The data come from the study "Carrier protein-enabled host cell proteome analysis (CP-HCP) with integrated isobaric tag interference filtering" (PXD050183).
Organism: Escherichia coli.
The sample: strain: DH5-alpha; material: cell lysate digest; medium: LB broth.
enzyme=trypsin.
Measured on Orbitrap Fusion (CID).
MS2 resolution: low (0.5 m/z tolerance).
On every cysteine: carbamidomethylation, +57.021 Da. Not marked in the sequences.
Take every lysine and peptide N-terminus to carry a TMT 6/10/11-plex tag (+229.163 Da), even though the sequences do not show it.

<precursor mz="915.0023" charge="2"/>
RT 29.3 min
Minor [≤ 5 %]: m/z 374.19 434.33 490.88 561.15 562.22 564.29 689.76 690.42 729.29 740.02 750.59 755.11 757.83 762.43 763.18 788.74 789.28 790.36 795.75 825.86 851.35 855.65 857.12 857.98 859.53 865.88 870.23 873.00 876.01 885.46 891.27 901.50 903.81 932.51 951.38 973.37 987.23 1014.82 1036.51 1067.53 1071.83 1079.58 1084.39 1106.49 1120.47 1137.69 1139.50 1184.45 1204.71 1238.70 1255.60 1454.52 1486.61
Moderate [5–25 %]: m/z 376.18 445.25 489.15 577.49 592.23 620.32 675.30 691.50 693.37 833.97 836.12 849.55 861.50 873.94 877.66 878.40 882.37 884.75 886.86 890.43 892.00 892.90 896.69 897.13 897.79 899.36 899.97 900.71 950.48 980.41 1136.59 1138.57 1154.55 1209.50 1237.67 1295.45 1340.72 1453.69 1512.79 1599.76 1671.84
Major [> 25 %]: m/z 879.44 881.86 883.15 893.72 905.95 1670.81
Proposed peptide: SGAFTGETSAAMLK
P(correct): 0.99
Explained intensity: 34%
Cleavages seen: 13 of 13
Taxon: Escherichia coli
Observed mass: 1827.990 Da
Cleavage: one end was not made by the enzyme
Fragment ions:
parent-H2O++ 905.95
b7 879.44
b11 1209.50
y10 1237.67
b12 1340.72
y9 1136.59
b10 1138.57
b7-H2O 861.50
b13 1453.69
y3 620.32
y4 691.50
b3 445.25
y13 1512.79
y7 950.48
b5 693.37
y6 849.55
b5-H2O 675.30
b4 592.23
b8 980.41
y1 376.18
y5 762.43
y8 1079.58
b9 1067.53
a4 564.29
y7-H2O 932.51
b10 isotope 1139.50
b10-H2O 1120.47
y9 isotope 1137.69
b2 374.19
y10 isotope 1238.70
b13 isotope 1454.52
y7 isotope 951.38